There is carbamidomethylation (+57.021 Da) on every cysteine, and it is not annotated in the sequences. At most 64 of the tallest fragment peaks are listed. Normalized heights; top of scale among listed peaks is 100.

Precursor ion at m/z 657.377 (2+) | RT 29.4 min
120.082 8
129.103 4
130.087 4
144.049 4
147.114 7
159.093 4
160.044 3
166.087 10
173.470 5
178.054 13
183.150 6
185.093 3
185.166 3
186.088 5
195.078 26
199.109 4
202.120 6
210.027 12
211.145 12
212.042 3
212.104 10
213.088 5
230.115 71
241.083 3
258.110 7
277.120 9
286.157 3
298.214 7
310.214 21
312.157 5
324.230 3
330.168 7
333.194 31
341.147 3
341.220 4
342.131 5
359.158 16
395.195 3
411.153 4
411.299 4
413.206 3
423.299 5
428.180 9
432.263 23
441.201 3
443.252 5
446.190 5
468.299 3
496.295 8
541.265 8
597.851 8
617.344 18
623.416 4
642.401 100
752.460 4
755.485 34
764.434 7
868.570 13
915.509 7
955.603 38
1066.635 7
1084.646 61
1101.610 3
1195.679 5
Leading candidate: TQESIIPIVWK
Confidence: confident, 99%
Formula: C62H100N14O17 | Intensity explained: 75% | Protein match: Peptidyl-prolyl cis-trans isomerase ppiD (ppiD, Q1Q206) | Location: 68-78 | Species: Kuenenia stuttgartiensis | Observed mass: 1312.739 Da | Specificity: one end was not made by the enzyme
Interpreted peaks: 642.401 = y5, 230.115 = b2, 1084.646 = y9, 955.603 = y8, 755.485 = y6, 333.194 = y2, 432.263 = y3, 310.214 = internal-PIV, 359.158 = b3, 868.570 = y7, 211.145 = internal-IP, 212.104 = b2-H2O, 428.180 = b4-H2O, 541.265 = b5-H2O, 496.295 = internal-PIVW, 597.851 = y10-H2O^2+, 1066.635 = y9-H2O, 258.110 = internal-QE, 147.114 = y1, 330.168 = internal-ESI, 202.120 = a2, 183.150 = internal-IP-CO, 213.088 = b2-NH3, 423.299 = internal-IPIV, 443.252 = internal-ESII, 446.190 = b4, 1195.679 = y10-NH3, 312.157 = internal-ESI-H2O, 342.131 = b3-NH3, 159.093 = imm. W, 129.103 = y1-H2O, 130.087 = y1-NH3, 341.147 = b3-H2O, 324.230 = internal-IIP, 286.157 = internal-VW

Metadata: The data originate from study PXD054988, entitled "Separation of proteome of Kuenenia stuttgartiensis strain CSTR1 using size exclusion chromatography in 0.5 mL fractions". The biological source of the sample is Candidatus Kuenenia stuttgartensis. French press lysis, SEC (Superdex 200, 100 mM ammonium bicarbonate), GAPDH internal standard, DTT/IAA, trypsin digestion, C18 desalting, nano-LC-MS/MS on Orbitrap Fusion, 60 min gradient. The sample: run type: fraction series; strain: CSTR1; material: cell extract; extract: size exclusion fraction F3 (0.5 mL); fraction: F3. Enzyme: trypsin. Setup: Orbitrap Fusion, HCD.